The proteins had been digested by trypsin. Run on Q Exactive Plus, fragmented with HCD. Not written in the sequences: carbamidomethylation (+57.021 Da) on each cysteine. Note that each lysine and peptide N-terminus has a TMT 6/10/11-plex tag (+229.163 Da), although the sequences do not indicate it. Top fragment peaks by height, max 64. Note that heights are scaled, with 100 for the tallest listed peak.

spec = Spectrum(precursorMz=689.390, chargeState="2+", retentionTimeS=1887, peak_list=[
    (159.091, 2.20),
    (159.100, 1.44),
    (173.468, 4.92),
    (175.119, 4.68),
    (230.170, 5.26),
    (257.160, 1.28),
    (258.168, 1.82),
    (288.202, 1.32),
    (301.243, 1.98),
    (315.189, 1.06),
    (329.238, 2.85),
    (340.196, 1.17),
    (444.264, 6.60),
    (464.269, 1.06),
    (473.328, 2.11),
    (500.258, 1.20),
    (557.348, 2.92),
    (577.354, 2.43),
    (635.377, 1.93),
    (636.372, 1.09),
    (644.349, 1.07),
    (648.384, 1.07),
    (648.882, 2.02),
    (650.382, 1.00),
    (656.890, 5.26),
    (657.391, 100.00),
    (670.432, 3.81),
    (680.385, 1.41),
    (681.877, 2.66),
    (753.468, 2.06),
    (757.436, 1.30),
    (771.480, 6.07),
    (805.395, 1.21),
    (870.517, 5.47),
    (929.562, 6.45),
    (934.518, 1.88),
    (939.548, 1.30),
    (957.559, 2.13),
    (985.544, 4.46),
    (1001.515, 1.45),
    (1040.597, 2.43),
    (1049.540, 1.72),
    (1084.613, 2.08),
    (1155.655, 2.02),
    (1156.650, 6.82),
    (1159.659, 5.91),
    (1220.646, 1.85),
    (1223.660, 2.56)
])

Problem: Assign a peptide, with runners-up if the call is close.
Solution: VDLLTWM[Oxidation]VR
Match confidence: 0.99

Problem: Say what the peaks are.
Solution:
159.09,Imm-W
175.12,y1
230.17,whole tag
257.16,y2-NH3
301.24,a1
329.24,b1
444.26,b2
557.35,b3
644.35,y5-CH4SO
657.39,p-CH4SO²⁺
670.43,b4
680.39,p-H2O²⁺
753.47,b5-H2O
757.44,y6-CH4SO
771.48,b5
870.52,y7-CH4SO
929.56,a6
934.52,y7
939.55,b6-H2O
957.56,b6
985.54,y8-CH4SO
1040.60,b7-CH4SO
1049.54,y8

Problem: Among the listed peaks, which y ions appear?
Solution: y1, y7 and y8.

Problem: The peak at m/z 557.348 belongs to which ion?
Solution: m/z 557.348 represents b3, namely the first 3 residues (VDL), charge 1+.

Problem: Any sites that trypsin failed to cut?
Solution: There are none.

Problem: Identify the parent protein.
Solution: Cystathionine beta-synthase (CTHT_0022050, G0S402, Chaetomium thermophilum), residues 520 to 528.